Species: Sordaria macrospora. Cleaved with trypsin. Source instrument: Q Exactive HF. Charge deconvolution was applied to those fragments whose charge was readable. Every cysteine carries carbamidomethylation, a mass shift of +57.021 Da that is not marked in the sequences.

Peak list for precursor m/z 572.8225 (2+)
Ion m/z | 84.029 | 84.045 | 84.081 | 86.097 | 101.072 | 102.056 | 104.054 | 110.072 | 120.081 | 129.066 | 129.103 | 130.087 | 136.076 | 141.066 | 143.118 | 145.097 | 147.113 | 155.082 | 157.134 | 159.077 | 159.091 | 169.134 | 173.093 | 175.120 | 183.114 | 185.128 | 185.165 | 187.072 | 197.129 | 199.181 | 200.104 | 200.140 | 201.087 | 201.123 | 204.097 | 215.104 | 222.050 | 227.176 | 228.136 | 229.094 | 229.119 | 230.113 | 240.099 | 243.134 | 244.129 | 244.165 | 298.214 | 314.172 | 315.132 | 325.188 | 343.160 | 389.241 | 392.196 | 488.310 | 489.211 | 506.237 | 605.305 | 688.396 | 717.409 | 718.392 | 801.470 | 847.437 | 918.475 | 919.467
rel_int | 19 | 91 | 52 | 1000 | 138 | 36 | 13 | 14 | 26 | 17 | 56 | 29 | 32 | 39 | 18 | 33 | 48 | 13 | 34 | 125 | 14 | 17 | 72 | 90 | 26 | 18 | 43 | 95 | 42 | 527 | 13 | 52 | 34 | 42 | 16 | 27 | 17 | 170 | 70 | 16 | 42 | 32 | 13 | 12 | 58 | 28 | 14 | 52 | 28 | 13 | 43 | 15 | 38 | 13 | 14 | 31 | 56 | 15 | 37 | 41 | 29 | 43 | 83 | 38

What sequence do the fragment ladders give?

Neutral precursor mass: 1143.630 Da, from m/z 572.8225 at charge 2+.

y ladder, starting at 19.018 for water plus a proton, read from the C-terminus:
y1 147.113: +128.095 = K
y3 392.196: +245.083 = a gap that may be M + N (this step gives no order)
y4 506.237: +114.041 = N
y5 605.305: +99.068 = V
y6 718.392: +113.087 = L/I
y7 847.437: +129.045 = E
y8 918.475: +71.038 = A
Between the last y ion and the whole peptide (MH+): 226.16 = a gap consistent with L/I + L/I

b series (read from the N-terminus; start 1.007, a proton):
b2 227.176: +226.169 = a gap consistent with L/I + L/I
b3 298.214: +71.038 = A

Combined: [226.169]AELVN[245.083]K. These steps give only the mass of each gap. Any L could be I.

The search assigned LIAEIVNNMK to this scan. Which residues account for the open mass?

LI weighs 226.168, for the gap of 226.169.
NM weighs 245.083, for the gap of 245.083.
The peptide's calculated mass is 1143.632 Da.

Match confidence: high
Assigned peaks: immonium L/I = 86.097, a2 = 199.181, b2 = 227.176, immonium E-H2O = 84.045, y8 = 918.475, internal-AE-CO = 173.093, y5 = 605.305, y1-H2O = 129.103, immonium K-NH3 = 84.081, internal-IAE = 314.172, y1 = 147.113, y7 = 847.437, y6 = 718.392, y3 = 392.196, immonium E = 102.056, internal-AE = 201.087, internal-IA-CO = 157.134, y4 = 506.237, y1-NH3 = 130.087, internal-IA = 185.128, internal-NN = 229.094, y4-NH3 = 489.211, b3 = 298.214, immonium M = 104.054, internal-EI = 243.134